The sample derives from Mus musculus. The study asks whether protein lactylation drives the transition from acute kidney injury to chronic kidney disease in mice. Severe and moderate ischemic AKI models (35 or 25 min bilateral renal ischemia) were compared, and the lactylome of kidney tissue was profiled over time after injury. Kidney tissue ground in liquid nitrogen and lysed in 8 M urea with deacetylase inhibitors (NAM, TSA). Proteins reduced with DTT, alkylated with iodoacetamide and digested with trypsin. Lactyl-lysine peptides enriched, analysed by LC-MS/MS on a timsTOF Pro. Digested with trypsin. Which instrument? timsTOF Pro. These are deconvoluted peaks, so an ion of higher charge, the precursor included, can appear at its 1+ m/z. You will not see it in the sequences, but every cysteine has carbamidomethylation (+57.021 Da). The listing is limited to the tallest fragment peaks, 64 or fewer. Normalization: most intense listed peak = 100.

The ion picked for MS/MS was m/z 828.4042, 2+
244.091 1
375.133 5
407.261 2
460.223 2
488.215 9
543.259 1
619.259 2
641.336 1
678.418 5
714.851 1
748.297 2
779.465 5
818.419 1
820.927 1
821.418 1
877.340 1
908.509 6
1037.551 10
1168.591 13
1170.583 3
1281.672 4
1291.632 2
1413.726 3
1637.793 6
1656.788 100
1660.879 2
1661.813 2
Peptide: GDAMIMEETGK[+86.0368]IFK [high]
Modifications: hydroxyisobutyrylation on K11
Elemental formula: C72H118N16O24S2
Calculated monoisotopic mass: 1654.7946 Da
Precursor mass error: -0.5 ppm
Explained intensity: 35%
Order not fixed by the main ion series: G1-A3, G10-K11, I12-K14
Peak annotations: 244.09 = b3, 375.13 = b4, 407.26 = y3, 460.22 = a5, 488.22 = b5, 619.26 = b6, 641.34 = y10^2+, 678.42 = y5, 748.30 = b7, 779.47 = y6, 877.34 = b8, 908.51 = y7, 1037.55 = y8, 1168.59 = y9, 1281.67 = y10